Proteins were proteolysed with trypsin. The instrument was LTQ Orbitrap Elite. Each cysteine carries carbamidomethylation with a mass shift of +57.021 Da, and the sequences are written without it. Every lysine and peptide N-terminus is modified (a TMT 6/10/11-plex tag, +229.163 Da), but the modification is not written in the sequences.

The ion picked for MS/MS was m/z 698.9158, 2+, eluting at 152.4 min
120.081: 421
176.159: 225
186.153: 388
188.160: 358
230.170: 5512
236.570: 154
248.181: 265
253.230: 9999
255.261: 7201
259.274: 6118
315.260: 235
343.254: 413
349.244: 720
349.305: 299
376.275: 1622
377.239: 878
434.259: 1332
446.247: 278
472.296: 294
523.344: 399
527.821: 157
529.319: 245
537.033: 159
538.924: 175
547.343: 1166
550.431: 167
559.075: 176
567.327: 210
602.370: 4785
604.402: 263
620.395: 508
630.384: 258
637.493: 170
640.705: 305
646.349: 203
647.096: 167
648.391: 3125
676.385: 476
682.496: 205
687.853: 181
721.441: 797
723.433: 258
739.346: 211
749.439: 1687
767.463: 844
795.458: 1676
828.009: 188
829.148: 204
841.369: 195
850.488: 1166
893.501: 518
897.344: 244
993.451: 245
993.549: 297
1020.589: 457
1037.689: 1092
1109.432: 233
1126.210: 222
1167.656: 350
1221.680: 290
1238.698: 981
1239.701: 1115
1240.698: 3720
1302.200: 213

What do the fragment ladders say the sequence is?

The precursor appears at m/z 698.9158 with charge 2+; its neutral mass is 1395.817 Da.

The y series goes from the C-terminus, and its starting value is water plus a proton (19.018):
y1 376.275: +357.257 = K(+229.16)
y3 602.370: +226.095 = a gap (could be E + P, in either order)
y4 749.439: +147.069 = F
y5 850.488: +101.049 = T
y7 1020.589: +170.101 = a gap (could be A + V, or G + L/I, in either order)
Gap between the last y ion and the whole peptide (MH+): 376.24 = F with the terminal +229.16

Start at 1.007 (a proton) and follow the b series from the N-terminus:
b1 377.239: +376.232 = F with the terminal +229.16
b2 434.259: +57.020 = G
b3 547.343: +113.084 = L/I
b4 648.391: +101.048 = T
b5 795.458: +147.067 = F
How far from the last b ion to MH+ minus water? 583.36 = a gap, not read here

That gives FGLTF<gap 226.095>K; these steps do not settle the rest. L is written for L/I.

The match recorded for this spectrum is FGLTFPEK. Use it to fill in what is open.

PE weighs 226.095, for the gap of 226.095.
Whole peptide: calculated 1395.817 Da, measured 1395.817.

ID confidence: very high
Fragment assignments: 376.275: y1+; 602.370: y3+; 749.439: y4+; 850.488: y5+; 1020.589: y7+; 377.239: b1+; 434.259: b2+; 547.343: b3+; 648.391: b4+; 795.458: b5+; 630.384: b4-H2O+; 349.244: a1+; 620.395: a4+; 767.463: a5+; 120.081: imm F; 230.170: whole tag